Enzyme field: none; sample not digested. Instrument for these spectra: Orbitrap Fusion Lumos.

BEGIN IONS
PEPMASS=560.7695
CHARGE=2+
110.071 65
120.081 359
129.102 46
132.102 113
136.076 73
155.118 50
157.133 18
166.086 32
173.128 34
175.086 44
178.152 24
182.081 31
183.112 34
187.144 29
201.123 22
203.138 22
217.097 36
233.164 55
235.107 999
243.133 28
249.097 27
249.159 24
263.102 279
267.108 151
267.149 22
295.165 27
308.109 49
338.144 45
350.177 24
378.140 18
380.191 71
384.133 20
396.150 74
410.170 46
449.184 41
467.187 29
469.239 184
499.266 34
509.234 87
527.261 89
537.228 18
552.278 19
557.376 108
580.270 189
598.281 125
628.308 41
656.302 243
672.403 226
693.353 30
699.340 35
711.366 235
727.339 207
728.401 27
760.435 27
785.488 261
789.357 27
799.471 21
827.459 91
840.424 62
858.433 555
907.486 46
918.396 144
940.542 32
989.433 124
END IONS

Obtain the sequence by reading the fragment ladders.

The precursor, m/z 560.7695 with charge state 2+, has neutral mass 1119.524 Da.

In the y series, reading runs from the C-terminus and begins at water plus a proton (19.018):
y1 132.102: +113.084 = L/I
y2 203.138: +71.036 = A
y4 469.239: +266.101 = a gap that may be E + H (this step gives no order)
y5 598.281: +129.042 = E
y6 711.366: +113.085 = L/I
y7 858.433: +147.067 = F
How far from the last y ion to MH+? 262.10 = a gap that may be D + F, or M + M (this step gives no order)

b series, N-terminal residue first, counted from a proton (1.007):
b2 263.102: +262.095 = a gap that may be D + F, or M + M (this step gives no order)
b3 410.170: +147.068 = F
b ion 789.357: +379.187 = unidentified residues
b ion 918.396: +129.039 = E
b ion 989.433: +71.037 = A
Mass difference, last b ion to MH+ minus H2O: 113.09 = L/I

From b 789.357, y 469.239 and the neutral mass: 137.06 = H

So far the sequence reads [262.095 Da]FLEHEAL, with masses in place of the unread parts. L is written for L/I.

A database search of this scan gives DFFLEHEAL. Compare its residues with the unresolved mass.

262.095 = DF (calculated 262.095)
Whole peptide: calculated 1119.524 Da, measured 1119.524.

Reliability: 0.99
Marked peaks:
  132.102 y1 +L
  203.138 y2 +A
  469.239 y4 +HE
  598.281 y5 +E
  711.366 y6 +L
  858.433 y7 +F
  263.102 b2 +DF
  410.170 b3 +F
  789.357 b6 +LEH
  918.396 b7 +E
  989.433 b8 +A
  580.270 y5-H2O
  693.353 y6-H2O
  840.424 y7-H2O
  235.107 a2
  243.133 int. LE
  249.097 int. EH-H2O
  267.108 int. EH
  338.144 int. HEA
  378.140 int. EHE-H2O
  380.191 int. LEH
  396.150 int. EHE
  467.187 int. EHEA
  509.234 int. LEHE
  527.261 int. FLEH
  110.071 imm(H)
  120.081 imm(F)